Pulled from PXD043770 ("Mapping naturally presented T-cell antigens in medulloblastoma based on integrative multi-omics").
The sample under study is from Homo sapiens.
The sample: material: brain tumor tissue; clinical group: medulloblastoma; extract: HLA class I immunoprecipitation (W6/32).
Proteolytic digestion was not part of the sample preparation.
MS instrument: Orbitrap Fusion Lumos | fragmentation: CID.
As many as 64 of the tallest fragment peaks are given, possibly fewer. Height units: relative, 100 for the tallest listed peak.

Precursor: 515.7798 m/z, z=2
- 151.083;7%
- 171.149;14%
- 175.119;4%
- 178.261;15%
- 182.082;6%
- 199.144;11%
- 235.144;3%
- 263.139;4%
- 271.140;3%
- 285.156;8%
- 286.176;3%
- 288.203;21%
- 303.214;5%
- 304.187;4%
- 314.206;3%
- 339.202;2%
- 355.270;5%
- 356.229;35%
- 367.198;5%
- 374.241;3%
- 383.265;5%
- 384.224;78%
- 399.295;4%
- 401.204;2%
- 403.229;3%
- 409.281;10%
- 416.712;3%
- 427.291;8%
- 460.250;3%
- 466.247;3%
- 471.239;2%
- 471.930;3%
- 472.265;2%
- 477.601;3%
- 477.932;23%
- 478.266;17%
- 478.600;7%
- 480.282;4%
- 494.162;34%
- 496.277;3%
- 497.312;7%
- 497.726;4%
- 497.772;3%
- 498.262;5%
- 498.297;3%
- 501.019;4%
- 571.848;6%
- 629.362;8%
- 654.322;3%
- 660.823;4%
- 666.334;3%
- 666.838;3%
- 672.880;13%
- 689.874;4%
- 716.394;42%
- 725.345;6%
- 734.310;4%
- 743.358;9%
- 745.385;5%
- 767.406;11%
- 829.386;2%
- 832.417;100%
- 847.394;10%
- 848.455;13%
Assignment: VVSDLNDLR
Certainty: 99%
PTMs: none
Chemical formula: C43H75N13O16
Precursor mass error: -0.4 ppm
Matched intensity: 29%
Fragment ions:
- a2, 171.149
- y1, 175.119
- b2, 199.144
- b3, 286.176
- y2, 288.203
- b4, 401.204
- y3, 403.229
- y7^2+, 416.712
- y8^2+, 466.247
- b5-18, 496.277
- b7-18, 725.345
- b7, 743.358
- y6, 745.385
- y7, 832.417